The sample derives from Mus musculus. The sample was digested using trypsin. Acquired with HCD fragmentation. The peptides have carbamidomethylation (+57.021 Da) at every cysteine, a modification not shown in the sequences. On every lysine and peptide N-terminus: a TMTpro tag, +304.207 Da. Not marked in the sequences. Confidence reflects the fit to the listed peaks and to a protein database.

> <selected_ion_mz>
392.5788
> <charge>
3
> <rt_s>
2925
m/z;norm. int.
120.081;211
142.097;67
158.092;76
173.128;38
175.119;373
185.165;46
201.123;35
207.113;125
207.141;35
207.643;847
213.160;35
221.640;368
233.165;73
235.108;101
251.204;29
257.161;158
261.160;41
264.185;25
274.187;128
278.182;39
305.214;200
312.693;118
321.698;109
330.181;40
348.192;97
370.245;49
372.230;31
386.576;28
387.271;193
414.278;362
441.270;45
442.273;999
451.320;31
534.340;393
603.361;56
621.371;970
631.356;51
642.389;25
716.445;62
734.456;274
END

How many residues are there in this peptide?
The peptide is 7 residues long.

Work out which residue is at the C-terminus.
Arginine, symbol R.

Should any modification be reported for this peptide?
No, nothing to report.

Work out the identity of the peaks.
m/z 120.081: F immonium
m/z 158.092: y1-NH3
m/z 173.128: int(LS-CO)
m/z 175.119: y1
m/z 185.165: int(IV-CO)
m/z 201.123: int(LS)
m/z 207.113: int(SF-CO)
m/z 213.160: int(IV)
m/z 221.640: b1++
m/z 233.165: int(FI-CO)
m/z 235.108: int(SF)
m/z 257.161: y2-NH3
m/z 261.160: int(FI)
m/z 274.187: y2
m/z 278.182: b2++
m/z 305.214: whole tag
m/z 312.693: b3-H2O++
m/z 321.698: b3++
m/z 330.181: int(LSF-H2O)
m/z 348.192: int(LSF)
m/z 370.245: y3-NH3
m/z 386.576: parent-H2O+++
m/z 387.271: y3
m/z 414.278: a1
m/z 442.273: b1
m/z 534.340: y4
m/z 603.361: y5-H2O
m/z 621.371: y5
m/z 642.389: b3
m/z 716.445: y6-H2O
m/z 734.456: y6

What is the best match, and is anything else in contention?
HLSFIVR (confidence 99%)